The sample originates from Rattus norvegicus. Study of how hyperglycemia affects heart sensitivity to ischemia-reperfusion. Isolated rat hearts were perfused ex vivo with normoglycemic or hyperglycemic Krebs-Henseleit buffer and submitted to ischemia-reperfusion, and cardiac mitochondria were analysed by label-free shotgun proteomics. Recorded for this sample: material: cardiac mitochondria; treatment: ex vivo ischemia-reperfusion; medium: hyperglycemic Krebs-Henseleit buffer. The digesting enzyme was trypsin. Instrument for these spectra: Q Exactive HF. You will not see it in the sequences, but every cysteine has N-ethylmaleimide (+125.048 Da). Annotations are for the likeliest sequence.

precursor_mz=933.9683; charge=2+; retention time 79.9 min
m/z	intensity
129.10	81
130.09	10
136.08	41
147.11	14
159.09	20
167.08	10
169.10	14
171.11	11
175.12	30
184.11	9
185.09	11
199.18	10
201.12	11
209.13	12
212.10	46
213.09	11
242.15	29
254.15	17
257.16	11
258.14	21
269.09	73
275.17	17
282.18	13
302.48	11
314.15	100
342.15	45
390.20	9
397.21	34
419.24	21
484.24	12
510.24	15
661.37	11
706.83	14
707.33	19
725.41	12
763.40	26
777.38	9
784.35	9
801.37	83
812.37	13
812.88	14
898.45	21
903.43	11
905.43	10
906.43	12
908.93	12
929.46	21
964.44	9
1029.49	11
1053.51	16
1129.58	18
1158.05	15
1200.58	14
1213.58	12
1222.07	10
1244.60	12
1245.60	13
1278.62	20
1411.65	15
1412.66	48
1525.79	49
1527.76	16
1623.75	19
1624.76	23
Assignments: 147.11 y1, 275.17 y2, 390.20 y3, 801.37 y7, 929.46 y8, 1129.58 y10, 1244.60 y11, 1525.79 y14, 763.40 y14 2+, 342.15 b2, 510.24 b4, 129.10 y1-H2O, 130.09 y1-NH3, 257.16 y2-H2O, 258.14 y2-NH3, 784.35 y7-NH3, 314.15 a2, 282.18 IPA internal, 397.21 PALD internal, 484.24 PALDS internal, 1245.60 y11 M+1
Candidate sequences:
1. CIPALDSLKPANEDQK - 99%
Calculated mass: 1865.9193 Da | Explained intensity: 44% | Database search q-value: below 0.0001 | Protein's organism: Rattus norvegicus